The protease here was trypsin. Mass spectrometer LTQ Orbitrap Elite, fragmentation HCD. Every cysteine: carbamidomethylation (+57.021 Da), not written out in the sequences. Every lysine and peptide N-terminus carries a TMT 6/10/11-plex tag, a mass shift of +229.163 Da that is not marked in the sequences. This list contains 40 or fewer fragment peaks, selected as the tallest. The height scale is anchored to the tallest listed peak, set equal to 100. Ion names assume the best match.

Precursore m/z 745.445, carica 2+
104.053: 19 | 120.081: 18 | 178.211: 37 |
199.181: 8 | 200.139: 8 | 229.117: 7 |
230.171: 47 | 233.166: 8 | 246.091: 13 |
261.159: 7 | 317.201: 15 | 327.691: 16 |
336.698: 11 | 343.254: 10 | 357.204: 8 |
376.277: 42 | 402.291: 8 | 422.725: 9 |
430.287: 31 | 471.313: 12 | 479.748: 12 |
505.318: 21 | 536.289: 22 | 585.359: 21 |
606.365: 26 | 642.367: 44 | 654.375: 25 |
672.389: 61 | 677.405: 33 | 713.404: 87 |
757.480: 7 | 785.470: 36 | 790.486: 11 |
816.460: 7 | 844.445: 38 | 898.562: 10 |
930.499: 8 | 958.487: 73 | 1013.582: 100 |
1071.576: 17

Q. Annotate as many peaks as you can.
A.
  343.254 b1 +L
  471.313 b3 +GA
  585.359 b4 +N
  672.389 b5 +S
  785.470 b6 +L
  898.562 b7 +L
  1013.582 b8 +D
  654.375 b5-H2O
  757.480 a6
  120.081 immonium F
  230.171 tag ion

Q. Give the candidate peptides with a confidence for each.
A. {"LGANSLLDLVVF": 0.99}